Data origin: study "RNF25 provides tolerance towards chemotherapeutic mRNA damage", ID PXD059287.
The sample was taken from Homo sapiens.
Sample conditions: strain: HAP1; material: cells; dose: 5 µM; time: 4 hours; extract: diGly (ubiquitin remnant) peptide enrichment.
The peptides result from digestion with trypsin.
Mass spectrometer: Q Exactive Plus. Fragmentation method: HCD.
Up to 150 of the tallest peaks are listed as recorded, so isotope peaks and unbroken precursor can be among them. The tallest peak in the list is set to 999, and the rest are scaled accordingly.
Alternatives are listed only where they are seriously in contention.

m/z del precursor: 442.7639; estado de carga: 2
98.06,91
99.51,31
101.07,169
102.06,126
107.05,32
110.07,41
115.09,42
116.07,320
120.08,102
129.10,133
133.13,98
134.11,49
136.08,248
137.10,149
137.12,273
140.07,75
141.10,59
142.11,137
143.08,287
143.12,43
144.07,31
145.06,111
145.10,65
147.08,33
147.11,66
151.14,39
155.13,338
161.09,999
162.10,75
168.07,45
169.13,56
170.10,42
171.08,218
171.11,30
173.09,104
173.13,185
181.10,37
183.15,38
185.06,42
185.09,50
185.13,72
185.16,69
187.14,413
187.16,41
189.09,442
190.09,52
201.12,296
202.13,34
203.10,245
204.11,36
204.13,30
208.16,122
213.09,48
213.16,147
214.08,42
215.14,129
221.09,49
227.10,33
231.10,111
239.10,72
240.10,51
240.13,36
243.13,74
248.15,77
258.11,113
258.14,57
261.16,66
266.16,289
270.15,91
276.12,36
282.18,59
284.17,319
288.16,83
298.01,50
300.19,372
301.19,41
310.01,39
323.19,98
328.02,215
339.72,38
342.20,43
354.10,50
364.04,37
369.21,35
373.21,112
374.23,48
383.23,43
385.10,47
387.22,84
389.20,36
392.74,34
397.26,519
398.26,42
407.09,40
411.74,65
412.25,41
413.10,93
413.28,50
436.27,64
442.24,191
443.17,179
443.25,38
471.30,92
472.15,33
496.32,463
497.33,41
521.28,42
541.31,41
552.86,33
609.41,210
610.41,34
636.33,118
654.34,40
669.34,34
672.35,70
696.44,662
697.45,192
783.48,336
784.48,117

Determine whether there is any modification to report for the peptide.
Yes, it has a heavy SILAC label on K8.

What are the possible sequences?
TSSLVLEK[Label:13C(6)15N(2)]
Estimated confidence: secure, 99%
Also possible: none

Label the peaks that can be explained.
a2 (161.09); y6 (696.44); y3 (397.26); y4 (496.32); b2 (189.09); int(SLV) (300.19); y1 (155.13); y7 (783.48); y2 (284.17); y2-18 (266.16); y1-18 (137.12); b2-18 (171.08); y5 (609.41); y6 13C (697.45); Imm-E (102.06); y7 13C (784.48); b3-18 (258.11); int(SSL-18) (270.15); int(SSLV) (387.22); int(SSL) (288.16); a2 13C (162.10); int(SLV-18) (282.18); b2 13C (190.09); int(SLVL) (413.28); int(VLE) (342.20); y7-18^2 (383.23); y3 13C (398.26); y4 13C (497.33); int(SLV) 13C (301.19); y6-18^2 (339.72); b4 (389.20); b3 (276.12); y5 13C (610.41)

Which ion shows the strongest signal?
Assignment for m/z 161.09: a2, i.e. the first 2 residues (TS), charge 1+, minus CO.

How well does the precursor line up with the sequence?
Error +3.0 ppm vs. calculated m/z 442.7626.

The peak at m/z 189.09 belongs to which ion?
The ion b2 gives the peak at m/z 189.09; it corresponds to the first 2 residues (TS), charge 1+.

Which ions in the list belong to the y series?
y1, y2, y3, y4, y5, y6 and y7.